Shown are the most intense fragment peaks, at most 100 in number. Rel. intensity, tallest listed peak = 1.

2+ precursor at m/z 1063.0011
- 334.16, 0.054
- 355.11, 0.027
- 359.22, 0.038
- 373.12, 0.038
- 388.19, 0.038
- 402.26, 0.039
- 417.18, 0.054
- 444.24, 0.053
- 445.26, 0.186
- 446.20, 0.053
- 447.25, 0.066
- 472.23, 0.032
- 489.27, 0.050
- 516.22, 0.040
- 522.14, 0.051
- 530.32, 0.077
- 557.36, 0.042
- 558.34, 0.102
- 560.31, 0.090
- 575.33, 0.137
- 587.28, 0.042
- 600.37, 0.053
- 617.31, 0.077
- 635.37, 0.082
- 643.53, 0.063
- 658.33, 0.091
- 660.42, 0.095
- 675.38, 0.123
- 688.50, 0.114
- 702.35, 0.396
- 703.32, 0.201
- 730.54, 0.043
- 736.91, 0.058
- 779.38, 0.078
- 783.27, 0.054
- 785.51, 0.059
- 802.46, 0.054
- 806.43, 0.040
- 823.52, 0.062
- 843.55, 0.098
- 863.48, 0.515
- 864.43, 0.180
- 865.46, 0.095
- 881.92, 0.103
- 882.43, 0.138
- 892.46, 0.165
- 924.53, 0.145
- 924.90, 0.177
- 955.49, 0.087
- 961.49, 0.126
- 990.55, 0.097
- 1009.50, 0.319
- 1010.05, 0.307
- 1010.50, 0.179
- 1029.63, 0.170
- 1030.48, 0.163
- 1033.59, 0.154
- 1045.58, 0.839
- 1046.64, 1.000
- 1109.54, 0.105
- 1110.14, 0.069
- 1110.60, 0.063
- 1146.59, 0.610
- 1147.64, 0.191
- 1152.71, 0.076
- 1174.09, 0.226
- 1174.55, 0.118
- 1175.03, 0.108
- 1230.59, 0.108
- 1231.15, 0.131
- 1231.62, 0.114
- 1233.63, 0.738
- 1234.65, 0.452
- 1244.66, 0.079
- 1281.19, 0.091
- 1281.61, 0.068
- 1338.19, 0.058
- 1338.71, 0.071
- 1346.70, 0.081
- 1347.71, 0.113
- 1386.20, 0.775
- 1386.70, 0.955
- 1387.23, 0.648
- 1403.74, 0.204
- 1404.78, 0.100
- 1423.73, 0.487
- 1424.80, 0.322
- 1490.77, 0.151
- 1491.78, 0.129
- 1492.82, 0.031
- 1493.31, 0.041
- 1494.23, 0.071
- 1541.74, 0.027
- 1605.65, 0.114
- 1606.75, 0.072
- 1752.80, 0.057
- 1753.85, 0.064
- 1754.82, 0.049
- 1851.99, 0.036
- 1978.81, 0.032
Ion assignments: 445.26: y(4) | 560.31: y(5) +D | 675.38: y(6) +D | 806.43: y(7) +M | 863.48: y(8) +G | 530.32: y(10)^2 +PV | 1146.59: y(11) +S | 1233.63: y(12) +S | 1346.70: y(13) +L | 1403.74: y(14) +G | 702.35: y(14)^2 | 1490.77: y(15) +S | 1605.65: y(16) +D | 1752.80: y(17) +F | 1851.99: y(18) +V | 373.12: b(3) +LC[Carbamidomethyl]V | 635.37: b(5) +FD | 779.38: b(7) +SG | 892.46: b(8) +L | 1978.81: b(19) | 658.33: y(6)-17 | 1386.70: y(14)-17 | 736.91: y(15)-18^2 | 355.11: b(3)-18 | 961.49: b(9)-18 | 1244.66: b(12)-18 | 446.20: y(4) M+1 | 1147.64: y(11) M+1 | 1234.65: y(12) M+1 | 1404.78: y(14) M+1 | 1491.78: y(15) M+1 | 1606.75: y(16) M+1 | 1753.85: y(17) M+1
Matches:
* LC[Carbamidomethyl]VFDSGLSSPVGMDDNALK | 99%
Molecular formula: C90H145N23O32S2 | Calculated monoisotopic mass: 2123.9867 Da | Error: +0.4 ppm | Intensity explained: 38% | Measured neutral mass: 2123.988 Da | Order not shown by the fragments: L1-C2, P11-V12, N17-L19

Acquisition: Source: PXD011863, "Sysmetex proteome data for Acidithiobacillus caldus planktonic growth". Origin (species): Acidithiobacillus caldus. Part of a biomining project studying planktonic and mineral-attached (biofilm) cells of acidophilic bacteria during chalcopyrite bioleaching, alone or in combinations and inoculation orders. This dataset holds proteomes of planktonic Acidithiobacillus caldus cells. Proteolysis was carried out with trypsin. Note that the instrument was LTQ Orbitrap Elite. Fragment tolerance: 0.5 m/z.